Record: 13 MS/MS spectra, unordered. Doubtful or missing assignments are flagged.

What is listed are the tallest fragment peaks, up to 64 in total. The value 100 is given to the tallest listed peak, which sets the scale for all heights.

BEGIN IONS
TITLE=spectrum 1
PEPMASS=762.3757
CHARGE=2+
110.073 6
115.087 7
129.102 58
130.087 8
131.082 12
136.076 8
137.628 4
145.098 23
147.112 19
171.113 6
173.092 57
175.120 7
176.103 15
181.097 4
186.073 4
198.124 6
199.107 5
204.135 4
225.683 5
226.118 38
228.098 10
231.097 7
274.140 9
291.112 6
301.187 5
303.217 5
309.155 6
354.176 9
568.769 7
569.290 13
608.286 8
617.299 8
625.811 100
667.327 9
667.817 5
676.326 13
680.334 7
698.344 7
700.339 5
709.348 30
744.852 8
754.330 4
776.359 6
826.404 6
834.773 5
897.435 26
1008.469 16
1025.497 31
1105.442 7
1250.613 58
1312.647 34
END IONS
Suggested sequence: TATPQQAQEVH[Carbamidomethyl]EK
Reliability: 45%
Not ruled out: TATPQQAQEVHE[Carbamidomethyl]K 15%; TATPQQAQE[Carbamidomethyl]VHEK 15%
Fragment annotation, taking the likeliest candidate: immonium H at 110.073, y1-H2O+ at 129.102, y1-NH3+ at 130.087, a2+ at 145.098, y1+ at 147.112, TP-CO internal at 171.113, b2+ at 173.092, TP-H2O internal at 181.097, PQ-CO internal at 198.124, TP internal at 199.107, PQ internal at 226.118, b3+ at 274.140, PQQ internal at 354.176, y9-NH3++ at 568.769, y10-NH3++ at 617.299, y10++ at 625.811, y11-H2O++ at 667.327, y11-NH3++ at 667.817, y11++ at 676.326, b7-H2O+ at 680.334, b7+ at 698.344, b8+ at 826.404, y7+ at 897.435, y8-NH3+ at 1008.469, y8+ at 1025.497, y10+ at 1250.613

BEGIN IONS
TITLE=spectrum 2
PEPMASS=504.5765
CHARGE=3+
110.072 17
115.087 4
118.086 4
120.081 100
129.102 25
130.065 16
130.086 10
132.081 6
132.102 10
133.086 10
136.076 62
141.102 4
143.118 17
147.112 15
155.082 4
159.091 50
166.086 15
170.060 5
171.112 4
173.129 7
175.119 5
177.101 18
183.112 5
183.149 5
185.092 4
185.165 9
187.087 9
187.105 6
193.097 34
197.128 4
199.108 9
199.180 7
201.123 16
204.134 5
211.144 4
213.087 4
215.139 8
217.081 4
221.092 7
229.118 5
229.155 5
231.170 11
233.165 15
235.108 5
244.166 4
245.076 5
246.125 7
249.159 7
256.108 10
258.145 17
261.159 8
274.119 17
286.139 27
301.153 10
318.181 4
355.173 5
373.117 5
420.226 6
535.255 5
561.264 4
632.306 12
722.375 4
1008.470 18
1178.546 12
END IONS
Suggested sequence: GYLGPEQLPDC[Carbamidomethyl]LK + a sodium ion in place of a proton (+21.982 Da) (site open)
Reliability: 75%
Not ruled out: nothing close
Fragment annotation: y1-H2O+ at 129.102, y1-NH3+ at 130.086, immonium Y at 136.076, y1+ at 147.112, a2+ at 193.097, b2+ at 221.092, PDC[Carbamidomethyl] internal at 373.117, y3+ at 420.226, y4+ at 535.255, y9++ at 561.264, y5+ at 632.306, y10+ at 1178.546

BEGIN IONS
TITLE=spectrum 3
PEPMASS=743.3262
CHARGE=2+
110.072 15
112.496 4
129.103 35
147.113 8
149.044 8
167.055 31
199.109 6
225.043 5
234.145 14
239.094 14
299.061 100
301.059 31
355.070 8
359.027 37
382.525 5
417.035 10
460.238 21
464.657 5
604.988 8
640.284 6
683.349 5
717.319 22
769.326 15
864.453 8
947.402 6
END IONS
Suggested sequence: KDC[Carbamidomethyl]HVEPC[Carbamidomethyl]PESK
Reliability: 90%
Not ruled out: nothing close
Modifications: carbamidomethylation on C3 and carbamidomethylation on C8
Fragment annotation: immonium H at 110.072, y1-H2O+ at 129.103, y1+ at 147.113, y2+ at 234.145, y4+ at 460.238, b5+ at 640.284, y6+ at 717.319, b6+ at 769.326

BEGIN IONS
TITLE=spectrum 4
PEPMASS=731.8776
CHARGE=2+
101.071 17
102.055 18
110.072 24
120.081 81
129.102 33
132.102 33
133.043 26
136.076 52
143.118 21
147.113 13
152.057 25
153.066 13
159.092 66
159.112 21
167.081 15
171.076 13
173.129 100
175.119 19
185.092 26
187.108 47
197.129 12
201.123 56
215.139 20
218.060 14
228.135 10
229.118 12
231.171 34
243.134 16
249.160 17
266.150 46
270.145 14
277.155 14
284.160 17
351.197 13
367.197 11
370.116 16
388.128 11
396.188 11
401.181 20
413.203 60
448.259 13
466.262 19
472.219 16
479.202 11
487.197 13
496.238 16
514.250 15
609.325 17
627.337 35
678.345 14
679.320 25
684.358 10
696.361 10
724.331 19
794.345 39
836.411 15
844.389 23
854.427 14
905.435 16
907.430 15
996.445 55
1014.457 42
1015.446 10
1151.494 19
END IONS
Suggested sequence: SLPSVETLGC[Carbamidomethyl]TSVI
Reliability: 60%
Not ruled out: nothing close
Fragment annotation: immonium E at 102.055, y1+ at 132.102, immonium C(cam) at 133.043, a2+ at 173.129, b2+ at 201.123, y2+ at 231.171, b4-H2O+ at 367.197, b5-H2O+ at 466.262, b7-H2O+ at 696.361

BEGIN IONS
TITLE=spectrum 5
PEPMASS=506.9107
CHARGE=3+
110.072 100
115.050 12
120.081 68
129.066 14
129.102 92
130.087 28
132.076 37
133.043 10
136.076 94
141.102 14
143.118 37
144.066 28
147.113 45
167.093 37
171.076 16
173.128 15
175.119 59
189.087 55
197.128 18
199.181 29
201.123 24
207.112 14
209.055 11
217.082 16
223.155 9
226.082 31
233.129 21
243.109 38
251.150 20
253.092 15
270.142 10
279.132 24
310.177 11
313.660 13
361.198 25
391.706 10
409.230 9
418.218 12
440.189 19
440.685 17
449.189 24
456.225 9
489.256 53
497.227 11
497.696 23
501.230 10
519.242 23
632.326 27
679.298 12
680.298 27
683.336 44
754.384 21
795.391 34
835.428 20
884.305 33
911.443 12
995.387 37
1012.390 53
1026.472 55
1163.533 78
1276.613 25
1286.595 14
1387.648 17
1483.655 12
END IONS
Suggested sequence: NQLHDEVH[Carbamidomethyl]QWR
Reliability: 75%
Not ruled out: nothing close
Fragment annotation: immonium H at 110.072, y1+ at 175.119, b2-NH3+ at 226.082, b2+ at 243.109, y2+ at 361.198, y5++ at 391.706, y6++ at 456.225, y3+ at 489.256, parent-NH3+++ at 501.230, y4+ at 683.336, y6+ at 911.443, y7+ at 1026.472, y8+ at 1163.533, y9+ at 1276.613, y10-NH3+ at 1387.648

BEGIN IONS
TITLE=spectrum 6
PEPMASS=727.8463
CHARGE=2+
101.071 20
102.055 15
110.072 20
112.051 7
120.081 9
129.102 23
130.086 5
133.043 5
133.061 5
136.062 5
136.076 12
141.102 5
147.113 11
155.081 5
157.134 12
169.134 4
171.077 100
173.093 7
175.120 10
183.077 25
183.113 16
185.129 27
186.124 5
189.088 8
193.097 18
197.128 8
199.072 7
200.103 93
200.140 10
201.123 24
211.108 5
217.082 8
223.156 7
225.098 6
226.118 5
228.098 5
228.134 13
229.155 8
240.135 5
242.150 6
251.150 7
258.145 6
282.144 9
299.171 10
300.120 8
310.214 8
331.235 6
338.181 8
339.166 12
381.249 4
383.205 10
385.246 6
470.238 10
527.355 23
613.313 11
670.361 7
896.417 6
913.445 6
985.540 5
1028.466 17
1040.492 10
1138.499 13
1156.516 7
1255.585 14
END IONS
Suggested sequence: AQVQDNESLSHLN
Reliability: 99%
Not ruled out: nothing close
Modifications: none
Fragment annotation: immonium Q at 101.071, immonium E at 102.055, immonium H at 110.072, y1+ at 133.061, b2-NH3+ at 183.077, b2+ at 200.103, y2-H2O+ at 228.134, b3-NH3+ at 282.144, b3+ at 299.171, LSH internal at 338.181, y3+ at 383.205, y4+ at 470.238, y6+ at 670.361, y8-NH3+ at 896.417, y8+ at 913.445, y9+ at 1028.466, y10-H2O+ at 1138.499, y10+ at 1156.516, y11+ at 1255.585

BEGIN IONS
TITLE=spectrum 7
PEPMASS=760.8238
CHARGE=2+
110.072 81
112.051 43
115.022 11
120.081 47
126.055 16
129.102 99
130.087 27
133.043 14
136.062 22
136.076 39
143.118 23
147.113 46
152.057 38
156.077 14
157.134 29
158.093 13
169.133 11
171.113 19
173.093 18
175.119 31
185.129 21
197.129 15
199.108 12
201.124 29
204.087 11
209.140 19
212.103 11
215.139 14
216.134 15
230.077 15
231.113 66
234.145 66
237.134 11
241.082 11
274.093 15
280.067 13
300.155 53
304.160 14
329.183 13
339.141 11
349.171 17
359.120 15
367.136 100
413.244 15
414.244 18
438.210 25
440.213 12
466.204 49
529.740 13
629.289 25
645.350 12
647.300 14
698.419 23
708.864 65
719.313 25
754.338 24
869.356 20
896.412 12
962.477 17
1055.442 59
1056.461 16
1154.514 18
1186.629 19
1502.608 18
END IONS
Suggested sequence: [Carbamidomethyl]-GDHVWDGNSFDSK
Reliability: 70%
Not ruled out: nothing close
Fragment annotation: immonium H at 110.072, immonium F at 120.081, y1-H2O+ at 129.102, y1-NH3+ at 130.087, y1+ at 147.113, y2-H2O+ at 216.134, b2+ at 230.077, y2+ at 234.145, a3+ at 339.141, y3+ at 349.171, b3+ at 367.136, a4+ at 438.210, b4+ at 466.204, y7+ at 754.338, y8+ at 869.356, y9+ at 1055.442, y10+ at 1154.514

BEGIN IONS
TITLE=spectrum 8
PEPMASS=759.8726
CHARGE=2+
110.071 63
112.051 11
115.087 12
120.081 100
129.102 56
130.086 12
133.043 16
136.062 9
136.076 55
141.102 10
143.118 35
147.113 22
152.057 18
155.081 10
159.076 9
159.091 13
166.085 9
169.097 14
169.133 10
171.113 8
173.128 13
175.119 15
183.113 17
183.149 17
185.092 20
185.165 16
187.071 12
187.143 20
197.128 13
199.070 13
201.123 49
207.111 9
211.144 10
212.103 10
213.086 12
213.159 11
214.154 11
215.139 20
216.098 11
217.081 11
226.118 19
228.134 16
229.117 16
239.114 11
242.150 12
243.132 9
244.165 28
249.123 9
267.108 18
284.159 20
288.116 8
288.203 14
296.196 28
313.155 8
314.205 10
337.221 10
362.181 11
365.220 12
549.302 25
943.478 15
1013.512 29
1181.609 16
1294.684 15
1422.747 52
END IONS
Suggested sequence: HELSPGSC[Carbamidomethyl]FFLPK
Reliability: 30%
Not ruled out: nothing close
Fragment annotation: immonium H at 110.071, immonium F at 120.081, y1-H2O+ at 129.102, y1-NH3+ at 130.086, immonium C(cam) at 133.043, y1+ at 147.113, a2+ at 239.114, y2+ at 244.165, b2+ at 267.108, b3-H2O+ at 362.181

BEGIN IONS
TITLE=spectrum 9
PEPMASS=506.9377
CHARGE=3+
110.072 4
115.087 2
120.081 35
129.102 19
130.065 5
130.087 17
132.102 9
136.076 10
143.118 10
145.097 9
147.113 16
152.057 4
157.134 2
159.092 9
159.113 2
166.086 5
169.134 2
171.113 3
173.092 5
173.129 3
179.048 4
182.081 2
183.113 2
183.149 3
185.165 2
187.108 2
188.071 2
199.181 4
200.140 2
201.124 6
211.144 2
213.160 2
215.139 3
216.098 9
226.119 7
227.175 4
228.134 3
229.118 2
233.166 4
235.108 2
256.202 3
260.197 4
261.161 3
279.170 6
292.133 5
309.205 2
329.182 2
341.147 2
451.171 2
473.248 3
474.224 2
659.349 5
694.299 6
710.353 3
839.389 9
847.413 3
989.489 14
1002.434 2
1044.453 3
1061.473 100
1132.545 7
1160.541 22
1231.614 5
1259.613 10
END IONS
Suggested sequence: unidentified

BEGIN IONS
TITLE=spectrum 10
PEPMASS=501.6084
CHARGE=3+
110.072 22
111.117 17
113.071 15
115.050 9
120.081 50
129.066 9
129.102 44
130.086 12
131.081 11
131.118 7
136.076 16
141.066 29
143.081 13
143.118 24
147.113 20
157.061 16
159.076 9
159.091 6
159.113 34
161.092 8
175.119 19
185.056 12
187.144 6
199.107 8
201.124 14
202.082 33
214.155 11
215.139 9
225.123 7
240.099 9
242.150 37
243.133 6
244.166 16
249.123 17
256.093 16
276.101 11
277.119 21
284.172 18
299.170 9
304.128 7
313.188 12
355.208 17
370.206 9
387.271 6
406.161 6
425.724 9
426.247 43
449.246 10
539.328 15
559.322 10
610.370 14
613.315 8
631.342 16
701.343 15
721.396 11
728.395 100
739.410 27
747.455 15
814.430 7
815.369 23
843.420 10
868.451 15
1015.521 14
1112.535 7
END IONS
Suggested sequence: LQQLQQELEAFR
Reliability: 30%
Not ruled out: nothing close
Fragment annotation: immonium F at 120.081, y1+ at 175.119, a2+ at 214.155, b2-NH3+ at 225.123, b2+ at 242.150, b3+ at 370.206, b6-H2O+ at 721.396, b6+ at 739.410, b7+ at 868.451

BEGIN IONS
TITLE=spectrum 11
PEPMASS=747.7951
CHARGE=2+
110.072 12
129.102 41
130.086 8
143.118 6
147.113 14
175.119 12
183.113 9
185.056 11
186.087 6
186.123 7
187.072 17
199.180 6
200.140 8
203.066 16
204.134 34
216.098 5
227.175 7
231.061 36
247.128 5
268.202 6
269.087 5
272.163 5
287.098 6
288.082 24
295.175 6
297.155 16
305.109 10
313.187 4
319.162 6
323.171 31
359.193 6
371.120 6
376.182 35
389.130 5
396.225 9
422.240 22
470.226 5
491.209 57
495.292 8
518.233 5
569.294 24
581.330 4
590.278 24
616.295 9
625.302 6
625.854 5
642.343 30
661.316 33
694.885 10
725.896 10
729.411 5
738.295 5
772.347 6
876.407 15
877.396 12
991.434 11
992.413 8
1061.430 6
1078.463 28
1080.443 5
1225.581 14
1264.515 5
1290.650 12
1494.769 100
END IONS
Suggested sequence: DDGQ[Deamidated]SDSQAVDGDGK
Reliability: 99%
Not ruled out: nothing close
Modifications: deamidation on Q4
Fragment annotation: y1-H2O+ at 129.102, y1-NH3+ at 130.086, y1+ at 147.113, y2-H2O+ at 186.123, a2+ at 203.066, y2+ at 204.134, b2+ at 231.061, b3+ at 288.082, y3+ at 319.162, y4+ at 376.182, DGQ[Deamidated]S internal at 389.130, y5+ at 491.209, y6+ at 590.278, y7+ at 661.316, y8-NH3+ at 772.347, y9+ at 876.407, y10+ at 991.434, y11-NH3+ at 1061.430, y11+ at 1078.463

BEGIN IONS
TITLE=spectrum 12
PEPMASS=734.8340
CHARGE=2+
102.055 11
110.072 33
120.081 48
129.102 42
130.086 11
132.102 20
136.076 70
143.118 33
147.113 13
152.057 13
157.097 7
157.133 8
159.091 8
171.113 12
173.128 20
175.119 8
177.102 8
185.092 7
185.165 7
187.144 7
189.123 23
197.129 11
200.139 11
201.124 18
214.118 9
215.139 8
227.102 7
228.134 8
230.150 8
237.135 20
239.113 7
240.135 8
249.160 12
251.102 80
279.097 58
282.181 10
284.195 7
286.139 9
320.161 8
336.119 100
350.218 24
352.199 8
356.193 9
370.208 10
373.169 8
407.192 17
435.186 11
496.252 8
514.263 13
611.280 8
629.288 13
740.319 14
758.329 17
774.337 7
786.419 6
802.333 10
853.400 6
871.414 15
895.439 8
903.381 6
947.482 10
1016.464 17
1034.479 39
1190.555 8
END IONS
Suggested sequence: DYGVYLEDSGHTL
Reliability: 99%
Not ruled out: nothing close
Modifications: none
Fragment annotation: immonium E at 102.055, immonium H at 110.072, GV-CO internal at 129.102, y1+ at 132.102, immonium Y at 136.076, GV internal at 157.097, y2-H2O+ at 215.139, HT internal at 239.113, a2+ at 251.102, b2+ at 279.097, YGV internal at 320.161, b3+ at 336.119, y3-H2O+ at 352.199, y3+ at 370.208, a4+ at 407.192, b4+ at 435.186, y5-H2O+ at 496.252, y5+ at 514.263, y6-H2O+ at 611.280, y6+ at 629.288, y7-H2O+ at 740.319, y7+ at 758.329, y8-H2O+ at 853.400, y8+ at 871.414, y9-H2O+ at 1016.464, y9+ at 1034.479

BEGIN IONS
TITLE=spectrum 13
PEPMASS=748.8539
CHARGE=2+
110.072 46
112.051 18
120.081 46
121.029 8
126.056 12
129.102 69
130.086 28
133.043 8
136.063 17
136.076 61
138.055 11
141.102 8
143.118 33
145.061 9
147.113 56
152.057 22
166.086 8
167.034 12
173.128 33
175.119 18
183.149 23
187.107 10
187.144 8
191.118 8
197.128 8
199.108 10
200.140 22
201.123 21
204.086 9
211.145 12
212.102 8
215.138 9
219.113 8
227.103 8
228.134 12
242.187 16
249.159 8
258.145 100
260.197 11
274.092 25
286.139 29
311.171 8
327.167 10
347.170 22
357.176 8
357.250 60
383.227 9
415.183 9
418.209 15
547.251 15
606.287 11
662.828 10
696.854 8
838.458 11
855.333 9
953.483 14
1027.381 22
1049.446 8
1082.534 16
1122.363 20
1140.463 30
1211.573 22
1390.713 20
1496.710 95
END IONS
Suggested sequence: [Carbamidomethyl]-DLEEDHAC[Carbamidomethyl]IPIK
Reliability: 55%
Not ruled out: D[Carbamidomethyl]LEEDHAC[Carbamidomethyl]IPIK 30%
Fragment annotation, taking the likeliest candidate: immonium H at 110.072, y1-H2O+ at 129.102, y1-NH3+ at 130.086, immonium C(cam) at 133.043, a1+ at 145.061, y1+ at 147.113, y2-H2O+ at 242.187, a2+ at 258.145, y2+ at 260.197, b2+ at 286.139, y3+ at 357.250, b3+ at 415.183, y10++ at 606.287, y11++ at 662.828, y7+ at 838.458, y8+ at 953.483, b8+ at 1027.381, y9+ at 1082.534, b9+ at 1140.463, y10+ at 1211.573, parent+ at 1496.710

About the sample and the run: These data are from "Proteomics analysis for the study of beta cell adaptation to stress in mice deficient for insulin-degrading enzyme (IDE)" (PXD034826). The sample derives from Mus musculus. Digestion enzyme: trypsin. Spectrometer: timsTOF. Charge deconvolution was applied to those fragments whose charge was readable.